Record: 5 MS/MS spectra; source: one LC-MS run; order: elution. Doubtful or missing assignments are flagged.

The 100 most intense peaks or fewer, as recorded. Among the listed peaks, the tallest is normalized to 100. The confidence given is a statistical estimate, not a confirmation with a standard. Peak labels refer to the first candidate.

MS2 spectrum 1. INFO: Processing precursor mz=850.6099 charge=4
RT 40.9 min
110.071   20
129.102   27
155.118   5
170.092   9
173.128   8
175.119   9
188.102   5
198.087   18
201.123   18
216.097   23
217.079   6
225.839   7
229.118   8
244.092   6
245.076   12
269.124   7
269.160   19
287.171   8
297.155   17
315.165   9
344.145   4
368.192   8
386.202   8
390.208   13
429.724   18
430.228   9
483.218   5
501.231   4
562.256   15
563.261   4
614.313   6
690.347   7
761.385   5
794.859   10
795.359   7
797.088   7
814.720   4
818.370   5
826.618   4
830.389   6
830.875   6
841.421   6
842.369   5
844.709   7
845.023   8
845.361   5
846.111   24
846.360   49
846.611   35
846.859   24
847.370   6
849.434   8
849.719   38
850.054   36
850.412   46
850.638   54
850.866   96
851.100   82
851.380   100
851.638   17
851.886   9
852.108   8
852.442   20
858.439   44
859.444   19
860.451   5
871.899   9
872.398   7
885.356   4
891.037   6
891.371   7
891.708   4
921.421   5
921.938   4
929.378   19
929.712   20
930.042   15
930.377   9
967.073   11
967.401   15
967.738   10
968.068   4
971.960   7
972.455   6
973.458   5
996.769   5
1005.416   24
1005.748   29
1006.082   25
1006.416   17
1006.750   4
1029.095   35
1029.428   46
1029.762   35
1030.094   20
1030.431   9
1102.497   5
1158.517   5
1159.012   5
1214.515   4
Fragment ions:
175.119	y(1)+ +R
390.208	y(3)+ +QS
562.256	y(5)+ +GD
690.347	y(6)+ +K
761.385	y(7)+ +A
858.439	y(8)+ +P
429.724	y(8)++
1102.497	y(10)+ +ED
794.859	y(15)++
830.389	y(16)++ +A
891.037	y(24)+++
929.378	y(25)+++ +D
967.073	y(26)+++ +L
1005.416	y(27)+++ +D
1029.095	y(28)+++ +A
216.097	b(3)+ +GGT
315.165	b(4)+ +V
386.202	b(5)+ +A
501.231	b(6)+ +D
614.313	b(7)+ +L
841.421	y(8)-NH3+
871.899	y(17)-H3PO4++
921.421	y(18)-H3PO4++
971.960	y(19)-H3PO4++
1158.517	y(22)-H3PO4++
198.087	b(3)-H2O+
297.155	b(4)-H2O+
368.192	b(5)-H2O+
483.218	b(6)-H2O+
188.102	a(3)+
287.171	a(4)+
846.111	parent-H2O++++
846.360	parent-NH3++++
173.128	int. TV-CO
201.123	int. TV
217.079	int. DE-CO
229.118	int. DL
244.092	int. QD
245.076	int. DE
344.145	int. DLD
430.228	y(8)++ M+1
563.261	y(5)+ M+1
795.359	y(15)++ M+1
846.611	parent-NH3++++ M+1
846.859	parent-NH3++++ M+2
859.444	y(8)+ M+1
860.451	y(8)+ M+2
872.398	y(17)-H3PO4++ M+1
891.371	y(24)+++ M+1
891.708	y(24)+++ M+2
929.712	y(25)+++ M+1
930.042	y(25)+++ M+2
930.377	y(25)+++ M+3
967.401	y(26)+++ M+1
967.738	y(26)+++ M+2
968.068	y(26)+++ M+3
972.455	y(19)-H3PO4++ M+1
1005.748	y(27)+++ M+1
1006.082	y(27)+++ M+2
1006.416	y(27)+++ M+3
1029.428	y(28)+++ M+1
1029.762	y(28)+++ M+2
1030.094	y(28)+++ M+3
1159.012	y(22)-H3PO4++ M+1
Peptide candidates:
- GGTVADLDEQDEETVT(+79.97)AGGKEDEDPAKGDQSR, 0.95
From protein: SWI/SNF complex subunit SMARCC1 (SMARCC1, Q92922)
Protein's organism: Homo sapiens

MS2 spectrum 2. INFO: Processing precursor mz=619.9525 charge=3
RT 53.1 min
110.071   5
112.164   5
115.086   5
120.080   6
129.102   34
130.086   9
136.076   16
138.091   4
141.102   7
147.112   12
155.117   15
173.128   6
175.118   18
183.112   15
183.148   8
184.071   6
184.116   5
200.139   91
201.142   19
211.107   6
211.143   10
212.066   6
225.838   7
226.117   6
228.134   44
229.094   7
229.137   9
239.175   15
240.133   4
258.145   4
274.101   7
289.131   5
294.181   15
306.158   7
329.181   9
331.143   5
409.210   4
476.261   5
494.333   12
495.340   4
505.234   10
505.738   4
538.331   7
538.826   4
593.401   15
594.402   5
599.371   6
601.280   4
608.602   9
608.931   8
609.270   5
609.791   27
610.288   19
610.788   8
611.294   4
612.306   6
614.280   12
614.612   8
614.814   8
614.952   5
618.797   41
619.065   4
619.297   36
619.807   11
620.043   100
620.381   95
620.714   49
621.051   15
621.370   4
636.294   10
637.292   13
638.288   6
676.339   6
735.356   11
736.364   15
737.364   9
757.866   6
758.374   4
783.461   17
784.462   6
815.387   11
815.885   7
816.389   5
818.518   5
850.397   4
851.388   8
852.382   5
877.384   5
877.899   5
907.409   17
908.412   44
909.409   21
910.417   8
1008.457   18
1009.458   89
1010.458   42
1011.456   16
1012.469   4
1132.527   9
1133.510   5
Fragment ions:
147.112	y(1)+ +K
294.181	y(2)+ +F
409.210	y(3)+ +N(+0.98)
612.306	y(10)++
676.339	y(11)++ +Q
757.866	y(12)++ +Y
815.387	y(13)++ +D
229.094	b(2)+ +NN
129.102	y(1)-H2O+
130.086	y(1)-NH3+
212.066	b(2)-NH3+
614.280	parent-NH3+++
120.080	imm(F)
136.076	imm(Y)
614.612	parent-NH3+++ M+1
614.952	parent-NH3+++ M+2
758.374	y(12)++ M+1
815.885	y(13)++ M+1
816.389	y(13)++ M+2
Peptide candidates:
- NNDYQSIEELKDN(+0.98)FK, 0.90
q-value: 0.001
From protein: Bromodomain-containing protein 7 (BRD7, Q9NPI1)
Protein's organism: Homo sapiens

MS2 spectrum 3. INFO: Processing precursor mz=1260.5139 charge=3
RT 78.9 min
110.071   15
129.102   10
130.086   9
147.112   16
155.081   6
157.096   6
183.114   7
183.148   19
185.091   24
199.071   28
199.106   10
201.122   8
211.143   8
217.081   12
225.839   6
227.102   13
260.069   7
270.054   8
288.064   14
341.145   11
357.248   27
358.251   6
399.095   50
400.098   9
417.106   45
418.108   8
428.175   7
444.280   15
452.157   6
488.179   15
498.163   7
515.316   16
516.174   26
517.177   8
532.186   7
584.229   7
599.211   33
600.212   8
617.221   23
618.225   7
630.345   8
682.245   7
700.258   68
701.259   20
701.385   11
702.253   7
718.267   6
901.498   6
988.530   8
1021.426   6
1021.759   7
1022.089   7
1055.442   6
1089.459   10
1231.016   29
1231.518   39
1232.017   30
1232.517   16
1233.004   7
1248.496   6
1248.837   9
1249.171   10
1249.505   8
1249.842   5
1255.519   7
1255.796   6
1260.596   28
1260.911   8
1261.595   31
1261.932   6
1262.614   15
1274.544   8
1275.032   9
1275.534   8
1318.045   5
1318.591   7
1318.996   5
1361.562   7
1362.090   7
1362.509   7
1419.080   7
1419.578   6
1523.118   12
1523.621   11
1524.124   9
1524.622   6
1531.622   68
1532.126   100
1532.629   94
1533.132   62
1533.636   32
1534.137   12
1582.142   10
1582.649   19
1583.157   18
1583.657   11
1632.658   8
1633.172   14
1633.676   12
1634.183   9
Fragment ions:
147.112	y(1)+ +K
357.248	y(3)+ +PI
444.280	y(4)+ +S
515.316	y(5)+ +A
630.345	y(6)+ +D
701.385	y(7)+ +A
901.498	y(9)+ +SI
988.530	y(10)+ +S
1231.016	y(23)++
1274.544	y(24)++ +S
1318.045	y(25)++ +S
1361.562	y(26)++ +S
1531.622	y(29)++ +PEN
1582.142	y(30)++ +T
1632.658	y(31)++ +T
288.064	b(3)+ +C(+39.99)GS
417.106	b(4)+ +E
516.174	b(5)+ +V
617.221	b(6)+ +T
718.267	b(7)+ +T
129.102	y(1)-H2O+
130.086	y(1)-NH3+
1523.118	y(29)-NH3++
270.054	b(3)-H2O+
399.095	b(4)-H2O+
498.163	b(5)-H2O+
599.211	b(6)-H2O+
700.258	b(7)-H2O+
260.069	a(3)+
488.179	a(5)+
155.081	int. PG
157.096	int. SP-CO
183.114	int. VT-H2O
183.148	int. PI-CO
185.091	int. SP
199.071	int. SE-H2O
199.106	int. TP
201.122	int. VT
211.143	int. PI
217.081	int. SE
227.102	int. PE
341.145	int. PEN
428.175	int. PENS
532.186	int. PGMMD
110.071	imm(H)
358.251	y(3)+ M+1
400.098	b(4)-H2O+ M+1
418.108	b(4)+ M+1
517.177	b(5)+ M+1
600.212	b(6)-H2O+ M+1
618.225	b(6)+ M+1
701.259	b(7)-H2O+ M+1
1231.518	y(23)++ M+1
1232.017	y(23)++ M+2
1232.517	y(23)++ M+3
1523.621	y(29)-NH3++ M+1
1524.124	y(29)-NH3++ M+2
1524.622	y(29)-NH3++ M+3
1532.126	y(29)++ M+1
1532.629	y(29)++ M+2
1533.132	y(29)++ M+3
1582.649	y(30)++ M+1
1583.157	y(30)++ M+2
1583.657	y(30)++ M+3
1633.172	y(31)++ M+1
1633.676	y(31)++ M+2
1634.183	y(31)++ M+3
Peptide candidates:
- C(+39.99)GSEVTTPENSSSPGMMDMHDDNSNQSSIADASPIK, 0.70
- other, 0.30

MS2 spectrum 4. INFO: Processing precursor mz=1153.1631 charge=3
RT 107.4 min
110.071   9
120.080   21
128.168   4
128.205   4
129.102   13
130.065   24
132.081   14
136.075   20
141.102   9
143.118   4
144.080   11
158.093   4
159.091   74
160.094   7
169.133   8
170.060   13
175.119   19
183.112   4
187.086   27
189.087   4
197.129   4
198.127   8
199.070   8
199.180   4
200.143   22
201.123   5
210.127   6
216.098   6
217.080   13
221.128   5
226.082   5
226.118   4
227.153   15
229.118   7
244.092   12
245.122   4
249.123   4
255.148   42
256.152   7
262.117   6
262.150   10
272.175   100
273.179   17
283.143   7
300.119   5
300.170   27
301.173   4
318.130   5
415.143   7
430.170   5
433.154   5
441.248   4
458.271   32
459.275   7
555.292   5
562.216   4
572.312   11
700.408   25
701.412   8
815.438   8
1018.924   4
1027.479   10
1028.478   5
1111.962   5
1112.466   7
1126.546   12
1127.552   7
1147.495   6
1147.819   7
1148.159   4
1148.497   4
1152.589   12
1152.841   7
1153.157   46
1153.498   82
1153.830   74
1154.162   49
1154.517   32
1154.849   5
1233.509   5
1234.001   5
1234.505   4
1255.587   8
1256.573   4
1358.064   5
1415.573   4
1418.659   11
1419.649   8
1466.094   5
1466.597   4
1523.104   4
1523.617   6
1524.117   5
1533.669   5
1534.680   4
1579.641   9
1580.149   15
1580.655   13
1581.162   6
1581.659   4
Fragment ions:
175.119	y(1)+ +R
262.150	y(2)+ +S
458.271	y(4)+ +PV
572.312	y(5)+ +N
700.408	y(6)+ +K
815.438	y(7)+ +D
1027.479	y(9)+ +N(-17.03)D
1126.546	y(10)+ +V
1255.587	y(11)+ +E
1418.659	y(12)+ +Y
1533.669	y(13)+ +D
1018.924	y(17)++
1111.962	y(18)++ +W
1233.509	y(20)++ +NE
1523.104	y(25)++
1579.641	y(26)++ +L
300.170	b(2)+ +WI
158.093	y(1)-NH3+
245.122	y(2)-NH3+
441.248	y(4)-NH3+
221.128	y(4)-NH3++
555.292	y(5)-NH3+
272.175	a(2)+
1147.495	parent-NH3+++
1153.157	parent+++
169.133	int. PV-CO
189.087	int. DT-CO
197.129	int. PV
199.070	int. DT-H2O
201.123	int. LD-CO
216.098	int. NE-CO
217.080	int. DT
226.082	int. NE-H2O
229.118	int. LD
244.092	int. NE
249.123	int. TF
262.117	int. FN
300.119	int. TDT-H2O
318.130	int. TDT
430.170	int. NEW
433.154	int. DTDT
120.080	imm(F)
136.075	imm(Y)
159.091	imm(W)
160.094	imm(W) M+1
273.179	a(2)+ M+1
301.173	b(2)+ M+1
459.275	y(4)+ M+1
701.412	y(6)+ M+1
1028.478	y(9)+ M+1
1112.466	y(18)++ M+1
1127.552	y(10)+ M+1
1147.819	parent-NH3+++ M+1
1148.159	parent-NH3+++ M+2
1148.497	parent-NH3+++ M+3
1153.498	parent+++ M+1
1153.830	parent+++ M+2
1154.162	parent+++ M+3
1234.001	y(20)++ M+1
1234.505	y(20)++ M+2
1523.617	y(25)++ M+1
1524.117	y(25)++ M+2
1534.680	y(13)+ M+1
1580.149	y(26)++ M+1
1580.655	y(26)++ M+2
1581.162	y(26)++ M+3
Peptide candidates:
- WILDTDTFNEWMNEEDYEVN(-17.03)DDKNPVSR, 0.75
- other, 0.25

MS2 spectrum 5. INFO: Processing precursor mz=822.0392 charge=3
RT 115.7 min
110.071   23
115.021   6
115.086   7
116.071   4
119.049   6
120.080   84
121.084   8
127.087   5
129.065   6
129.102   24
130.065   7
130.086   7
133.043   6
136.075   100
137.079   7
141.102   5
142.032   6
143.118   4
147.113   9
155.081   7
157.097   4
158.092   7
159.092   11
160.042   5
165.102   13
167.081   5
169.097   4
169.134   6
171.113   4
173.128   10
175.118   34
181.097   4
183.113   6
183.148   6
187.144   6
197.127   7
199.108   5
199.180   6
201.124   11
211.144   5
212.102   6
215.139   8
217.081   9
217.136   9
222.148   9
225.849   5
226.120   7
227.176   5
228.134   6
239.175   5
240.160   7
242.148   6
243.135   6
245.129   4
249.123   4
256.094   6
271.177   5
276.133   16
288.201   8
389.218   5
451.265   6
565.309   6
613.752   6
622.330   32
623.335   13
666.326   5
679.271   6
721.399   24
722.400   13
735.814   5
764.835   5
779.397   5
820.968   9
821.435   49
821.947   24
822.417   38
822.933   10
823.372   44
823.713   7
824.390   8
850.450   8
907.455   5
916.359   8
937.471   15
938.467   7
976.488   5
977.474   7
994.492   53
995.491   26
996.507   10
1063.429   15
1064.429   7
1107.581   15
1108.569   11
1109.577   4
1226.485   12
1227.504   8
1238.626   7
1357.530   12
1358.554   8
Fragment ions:
175.118	y(1)+ +R
288.201	y(2)+ +L
451.265	y(3)+ +Y
565.309	y(4)+ +N
622.330	y(5)+ +G
721.399	y(6)+ +V
850.450	y(7)+ +E
937.471	y(8)+ +S
994.492	y(9)+ +G
1107.581	y(10)+ +I
1238.626	y(11)+ +M
276.133	b(2)+ +FQ
389.218	b(3)+ +L
916.359	b(8)+
1063.429	b(9)+ +F
1226.485	b(10)+ +Y
1357.530	b(11)+ +M
158.092	y(1)-NH3+
271.177	y(2)-NH3+
976.488	y(9)-H2O+
977.474	y(9)-NH3+
129.102	int. VG-CO
143.118	int. IG-CO
157.097	int. VG
171.113	int. IG
215.139	int. LE-CO
217.081	int. SE
217.136	int. MI-CO
242.148	int. QL
243.135	int. LE
245.129	int. MI
120.080	imm(F)
136.075	imm(Y)
121.084	imm(F) M+1
137.079	imm(Y) M+1
623.335	y(5)+ M+1
722.400	y(6)+ M+1
938.467	y(8)+ M+1
995.491	y(9)+ M+1
1064.429	b(9)+ M+1
Peptide candidates:
- FQLEDD(-18.01)GEFYMIGSEVGNYLR, 0.30
- FQLED(-18.01)DGEFYMIGSEVGNYLR, 0.30
- FQLEDDGE(-18.01)FYMIGSEVGNYLR, 0.15
- FQLE(-18.01)DDGEFYMIGSEVGNYLR, 0.15
From protein: SWI/SNF-related matrix-associated actin-dependent regulator of chromatin subfamily B member 1 (SMARCB1, Q12824)
Protein's organism: Homo sapiens

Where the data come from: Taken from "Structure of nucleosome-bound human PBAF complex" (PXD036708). The sample material stems from Homo sapiens. PBAF (expressed in Expi293F cells) mixed 1:1 with acetylated nucleosome plus ADP-BeF3, cross-linked with DSS, acetone precipitated, reduced, alkylated, trypsin digested, C18 desalted; EASY-nLC, Q Exactive DDA, pLink2 analysis. Conditions of this sample: strain: Expi293F; material: purified recombinant PBAF complex bound to acetylated nucleosome; treatment: DSS cross-linking with ADP-BeF3. Protein cleavage by trypsin. Mass spectrometer: Q Exactive. Fragmentation method: HCD.